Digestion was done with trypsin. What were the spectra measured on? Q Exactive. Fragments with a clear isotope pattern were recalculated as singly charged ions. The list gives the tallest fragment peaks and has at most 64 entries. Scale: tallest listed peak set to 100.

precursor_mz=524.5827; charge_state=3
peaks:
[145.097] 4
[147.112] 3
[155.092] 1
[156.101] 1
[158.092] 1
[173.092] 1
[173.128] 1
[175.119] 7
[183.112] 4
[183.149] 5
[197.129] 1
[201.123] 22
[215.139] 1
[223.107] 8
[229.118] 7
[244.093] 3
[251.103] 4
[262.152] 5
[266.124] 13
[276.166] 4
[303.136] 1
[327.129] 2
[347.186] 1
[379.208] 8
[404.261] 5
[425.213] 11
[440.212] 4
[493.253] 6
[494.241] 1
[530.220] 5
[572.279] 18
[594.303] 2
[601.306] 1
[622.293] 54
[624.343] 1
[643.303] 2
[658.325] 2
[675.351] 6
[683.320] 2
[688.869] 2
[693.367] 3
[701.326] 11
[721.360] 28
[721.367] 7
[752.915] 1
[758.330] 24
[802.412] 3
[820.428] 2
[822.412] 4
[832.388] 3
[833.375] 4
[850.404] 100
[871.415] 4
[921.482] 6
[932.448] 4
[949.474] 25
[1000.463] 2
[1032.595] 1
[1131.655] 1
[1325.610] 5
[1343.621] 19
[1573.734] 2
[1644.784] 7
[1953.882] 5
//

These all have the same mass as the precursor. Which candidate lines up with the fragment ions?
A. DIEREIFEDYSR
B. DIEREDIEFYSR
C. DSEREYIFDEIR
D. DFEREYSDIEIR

The peptide is DIEREDIEFYSR (B). b and y ion matches: 6 for A, 11 for B, 1 for C and 1 for D.

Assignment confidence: very high, 99%
Ion assignments: 175.119: y1 | 262.152: y2 | 425.213: y3 | 572.279: y4 | 701.326: y5 | 1343.621: y10 | 229.118: b2 | 643.303: b5 | 758.330: b6 | 871.415: b7 | 1000.463: b8 | 158.092: y1-NH3 | 683.320: y5-H2O | 1325.610: y10-H2O | 201.123: a2 | 530.220: int. ERED